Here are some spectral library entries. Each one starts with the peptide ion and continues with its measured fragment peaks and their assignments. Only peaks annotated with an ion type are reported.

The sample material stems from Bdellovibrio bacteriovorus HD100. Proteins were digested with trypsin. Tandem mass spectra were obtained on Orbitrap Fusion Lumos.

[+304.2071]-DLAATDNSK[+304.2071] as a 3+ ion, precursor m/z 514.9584
-----
202.082[1.95] <int. NS>
217.082[3.88] <int. TD>
230.076[1.96] <int. DN>
260.674[3.62] <y2-H2O++>
269.679[2.32] <y2++>
305.214[12.12] <tag ion>
318.189[3.28] <y3-NH3++>
331.125[3.22] <int. TDN>
420.241[35.03] <b1>
451.320[39.18] <y1>
505.331[5.20] <a2>
520.341[4.60] <y2-H2O>
533.325[62.40] <b2>
538.351[30.57] <y2>
576.368[9.60] <a3>
604.362[100.00] <b3>
635.368[17.03] <y3-NH3>
647.401[7.11] <a4>
652.394[13.26] <y3>
675.400[43.63] <b4>
749.407[1.81] <y4-H2O>
750.394[14.37] <y4-NH3>
758.437[4.43] <b5-H2O>
767.420[7.98] <y4>
776.448[3.76] <b5>
850.453[1.45] <y5-H2O>
851.443[4.06] <y5-NH3>
868.473[2.14] <y5>
891.472[6.59] <b6>
922.488[1.24] <y6-NH3>
-----
Confidence: 99%

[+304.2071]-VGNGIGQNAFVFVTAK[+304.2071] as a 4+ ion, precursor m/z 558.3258
-----
120.080[15.89] <immonium F>
305.214[7.02] <tag ion>
371.166[40.38] <int. GQNA>
404.282[18.31] <b1>
451.320[20.20] <y1>
461.305[11.65] <b2>
522.356[9.29] <y2>
575.347[14.60] <b3>
623.406[12.59] <y3>
632.367[100.00] <b4>
717.458[24.47] <a5>
745.454[47.84] <b5>
802.474[28.49] <b6>
930.527[7.53] <b7>
-----
Confidence: 99%